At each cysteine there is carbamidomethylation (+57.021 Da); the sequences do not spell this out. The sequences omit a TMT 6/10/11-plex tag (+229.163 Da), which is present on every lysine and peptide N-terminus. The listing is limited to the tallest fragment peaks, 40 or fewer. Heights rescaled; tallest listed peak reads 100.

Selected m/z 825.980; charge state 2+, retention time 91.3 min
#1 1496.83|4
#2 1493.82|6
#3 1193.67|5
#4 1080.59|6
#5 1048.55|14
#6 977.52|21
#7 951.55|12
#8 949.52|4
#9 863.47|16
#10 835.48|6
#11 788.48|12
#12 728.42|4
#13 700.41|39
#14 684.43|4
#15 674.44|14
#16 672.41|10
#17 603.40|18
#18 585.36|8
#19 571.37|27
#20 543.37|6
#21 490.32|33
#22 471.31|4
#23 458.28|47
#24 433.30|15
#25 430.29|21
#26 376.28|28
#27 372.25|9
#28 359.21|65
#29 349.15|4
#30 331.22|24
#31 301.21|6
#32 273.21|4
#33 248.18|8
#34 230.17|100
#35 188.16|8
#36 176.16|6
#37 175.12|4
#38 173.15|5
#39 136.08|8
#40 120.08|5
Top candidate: EVLEYNALGGK
Match probability: 0.99
PTMs: only the fixed ones
Calculated monoisotopic mass: 1649.9394 Da
Bond coverage: 10 of 10
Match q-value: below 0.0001
What each peak is:
#1 1496.83|4 "?"
#2 1493.82|6 "?"
#3 1193.67|5 "y9"
#4 1080.59|6 "y8"
#5 1048.55|14 "b7"
#6 977.52|21 "b6"
#7 951.55|12 "y7"
#8 949.52|4 "a6"
#9 863.47|16 "b5"
#10 835.48|6 "a5"
#11 788.48|12 "y6"
#12 728.42|4 "?"
#13 700.41|39 "b4"
#14 684.43|4 "?"
#15 674.44|14 "y5"
#16 672.41|10 "a4"
#17 603.40|18 "y4"
#18 585.36|8 "?"
#19 571.37|27 "b3"
#20 543.37|6 "a3"
#21 490.32|33 "y3"
#22 471.31|4 "?"
#23 458.28|47 "b2"
#24 433.30|15 "y2"
#25 430.29|21 "a2"
#26 376.28|28 "y1"
#27 372.25|9 "?"
#28 359.21|65 "b1"
#29 349.15|4 "internal YNA"
#30 331.22|24 "a1"
#31 301.21|6 "?"
#32 273.21|4 "?"
#33 248.18|8 "?"
#34 230.17|100 "intact tag"
#35 188.16|8 "?"
#36 176.16|6 "?"
#37 175.12|4 "?"
#38 173.15|5 "?"
#39 136.08|8 "immonium Y"
#40 120.08|5 "?"

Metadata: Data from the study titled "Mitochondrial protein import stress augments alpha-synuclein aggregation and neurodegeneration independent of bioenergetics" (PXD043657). Sample origin: Mus musculus. Mouse model of Parkinson disease expressing A53T alpha-synuclein was compared with the same model carrying a mild mitochondrial protein import clogger (Ant1 mutant). Detergent-insoluble fractions of spinal cord were analysed by TMT proteomics to find co-aggregating mitochondrial proteins. The sample: material: spinal cord, Triton X-100 insoluble fraction; extract: 0.5% Triton X-100 insoluble fraction. Proteins were subjected to digestion with trypsin. What were the spectra measured on? Orbitrap Fusion Lumos.